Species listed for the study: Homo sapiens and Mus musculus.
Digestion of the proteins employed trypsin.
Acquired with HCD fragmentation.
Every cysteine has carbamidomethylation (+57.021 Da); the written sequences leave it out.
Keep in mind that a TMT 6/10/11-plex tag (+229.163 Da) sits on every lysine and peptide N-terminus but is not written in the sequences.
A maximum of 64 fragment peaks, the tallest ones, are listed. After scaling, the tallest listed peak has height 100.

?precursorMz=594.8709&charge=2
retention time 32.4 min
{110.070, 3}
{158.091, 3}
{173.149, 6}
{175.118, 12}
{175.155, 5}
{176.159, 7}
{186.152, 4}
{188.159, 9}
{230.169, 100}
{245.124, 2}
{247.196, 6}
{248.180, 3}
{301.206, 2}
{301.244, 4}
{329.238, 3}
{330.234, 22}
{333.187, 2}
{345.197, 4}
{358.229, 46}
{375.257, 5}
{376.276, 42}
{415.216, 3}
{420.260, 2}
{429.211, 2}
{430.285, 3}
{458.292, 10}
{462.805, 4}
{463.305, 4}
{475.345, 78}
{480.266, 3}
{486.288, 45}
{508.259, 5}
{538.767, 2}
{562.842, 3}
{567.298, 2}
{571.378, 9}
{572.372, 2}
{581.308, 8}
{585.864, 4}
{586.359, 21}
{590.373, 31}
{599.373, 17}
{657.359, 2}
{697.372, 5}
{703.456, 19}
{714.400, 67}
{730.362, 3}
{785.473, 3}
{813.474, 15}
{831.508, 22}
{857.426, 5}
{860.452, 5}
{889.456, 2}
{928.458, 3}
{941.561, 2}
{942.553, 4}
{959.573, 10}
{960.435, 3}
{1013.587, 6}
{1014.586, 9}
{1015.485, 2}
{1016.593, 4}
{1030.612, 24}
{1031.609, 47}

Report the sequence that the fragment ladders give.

Precursor neutral mass is 1187.727 Da (m/z 594.8709, charge state 2+).

The y ladder begins at 19.018 (water plus a proton) and is read from the C-terminus:
y1 376.276: +357.258 = K(+229.16)
y2 475.345: +99.069 = V
y3 590.373: +115.028 = D
y4 703.456: +113.083 = L/I
y5 831.508: +128.052 = Q
Interval from the last y ion to the full peptide (MH+): 357.23 = possibly Q, or A + G, after taking off the terminal +229.16

We read the b series from the N-terminus, starting from a proton (1.007):
b1 301.206: +300.199 = A with the terminal +229.16
b2 358.229: +57.023 = G
b3 486.288: +128.059 = Q
b4 599.373: +113.085 = L/I
b5 714.400: +115.027 = D
b6 813.474: +99.074 = V
Spacing between the final b ion and MH+ minus water: 357.25 = K(+229.16)

The matched peptide is AGQLDVK, calculated mass 1187.728 Da. The ladders do not distinguish L from I.

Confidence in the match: 99%
Assigned peaks: 230.169 -> intact tag, 301.206 -> b(1), 330.234 -> a(2), 358.229 -> b(2), 376.276 -> y(1), 458.292 -> a(3), 475.345 -> y(2), 486.288 -> b(3), 571.378 -> a(4), 585.864 -> prec-H2O^2+, 586.359 -> prec-NH3^2+, 590.373 -> y(3), 599.373 -> b(4), 697.372 -> b(5)-NH3, 703.456 -> y(4), 714.400 -> b(5), 785.473 -> a(6), 813.474 -> b(6), 831.508 -> y(5)